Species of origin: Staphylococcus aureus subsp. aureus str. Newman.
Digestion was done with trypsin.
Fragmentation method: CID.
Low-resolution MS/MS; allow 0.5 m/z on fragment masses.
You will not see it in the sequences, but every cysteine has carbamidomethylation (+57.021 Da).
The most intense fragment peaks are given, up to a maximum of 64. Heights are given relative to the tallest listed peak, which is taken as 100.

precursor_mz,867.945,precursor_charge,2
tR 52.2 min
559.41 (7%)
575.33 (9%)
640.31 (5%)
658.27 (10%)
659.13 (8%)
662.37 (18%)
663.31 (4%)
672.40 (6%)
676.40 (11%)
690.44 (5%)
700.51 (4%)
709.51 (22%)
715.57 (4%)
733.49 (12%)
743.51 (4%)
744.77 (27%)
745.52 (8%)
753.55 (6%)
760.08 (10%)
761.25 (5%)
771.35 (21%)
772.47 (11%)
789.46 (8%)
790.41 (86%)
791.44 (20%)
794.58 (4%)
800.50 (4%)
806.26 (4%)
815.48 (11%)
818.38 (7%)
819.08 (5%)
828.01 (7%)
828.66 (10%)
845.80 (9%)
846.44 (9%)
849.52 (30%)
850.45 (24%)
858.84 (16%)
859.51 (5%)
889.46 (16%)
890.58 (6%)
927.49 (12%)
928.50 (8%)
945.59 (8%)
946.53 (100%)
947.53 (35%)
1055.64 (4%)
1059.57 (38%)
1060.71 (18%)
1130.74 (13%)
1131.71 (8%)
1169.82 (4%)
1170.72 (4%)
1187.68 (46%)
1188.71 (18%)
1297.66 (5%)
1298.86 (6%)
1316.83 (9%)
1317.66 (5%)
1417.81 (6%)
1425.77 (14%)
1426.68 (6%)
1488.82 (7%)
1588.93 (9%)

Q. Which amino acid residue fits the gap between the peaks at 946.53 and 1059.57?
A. The observed gap, 113.04, agrees with the residue mass of leucine or isoleucine (L/I), 113.08.

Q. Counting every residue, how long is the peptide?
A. 17 residues long.

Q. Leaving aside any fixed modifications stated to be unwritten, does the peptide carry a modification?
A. No.

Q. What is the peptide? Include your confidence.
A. VFATEGALGVGASHQYK
Chance of being right: 0.99

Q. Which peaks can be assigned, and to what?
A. y4 = 575.33, y5 = 662.37, y5 M+1 = 663.31, b7 = 676.40, y14^2 = 709.51, y6 = 733.49, b8 = 789.46, y7 = 790.41, y7 M+1 = 791.44, b9 = 846.44, prec-H2O^2 = 858.84, y8 = 889.46, y8 M+1 = 890.58, b10-H2O = 927.49, b10 = 945.59, y9 = 946.53, y9 M+1 = 947.53, b12-H2O = 1055.64, y10 = 1059.57, y10 M+1 = 1060.71, y11 = 1130.74, y11 M+1 = 1131.71, y12 = 1187.68, y12 M+1 = 1188.71, b14 = 1297.66, y13 = 1316.83, y13 M+1 = 1317.66, y14 = 1417.81, b15 = 1425.77, b15 M+1 = 1426.68, y15 = 1488.82, b16 = 1588.93

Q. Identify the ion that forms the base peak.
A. m/z 946.53 is due to y9, that is, the last 9 residues (GVGASHQYK), charge 1+.

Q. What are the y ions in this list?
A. y4, y5, y6, y7, y8, y9, y10, y11, y12, y13, y14 and y15.